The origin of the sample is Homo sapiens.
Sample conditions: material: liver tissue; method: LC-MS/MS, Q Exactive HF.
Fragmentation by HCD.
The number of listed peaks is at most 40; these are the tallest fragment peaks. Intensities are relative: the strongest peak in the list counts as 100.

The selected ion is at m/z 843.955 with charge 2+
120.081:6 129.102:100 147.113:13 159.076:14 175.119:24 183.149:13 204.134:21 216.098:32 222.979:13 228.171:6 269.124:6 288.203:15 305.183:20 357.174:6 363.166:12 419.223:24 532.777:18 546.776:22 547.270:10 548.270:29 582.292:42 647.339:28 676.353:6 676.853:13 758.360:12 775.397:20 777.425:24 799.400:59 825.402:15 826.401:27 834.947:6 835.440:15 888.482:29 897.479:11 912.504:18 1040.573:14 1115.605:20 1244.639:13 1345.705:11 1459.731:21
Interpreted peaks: y1-H2O = 129.102, y5 = 548.270, y8 = 888.482, y6 = 647.339, y4 = 419.223, y13 = 1459.731, y2 = 204.134, y3 = 305.183, y7 = 775.397, y10 = 1115.605, b8 = 912.504, precursor-NH3^2+ = 835.440, b9 = 1040.573, y11 = 1244.639, y1 = 147.113, y7-NH3 = 758.360, y12 = 1345.705, internal-ENL = 357.174, precursor-H2O^2+ = 834.947, b2 = 228.171
Candidates:
1. KVNTENLLQVENTGK 0.99
Elemental formula: C71H123N21O26; Intensity explained: 53%; Bond coverage: 12 of 14; From protein: Phenazine biosynthesis-like domain-containing protein (PBLD, P30039); Neutral mass: 1685.895 Da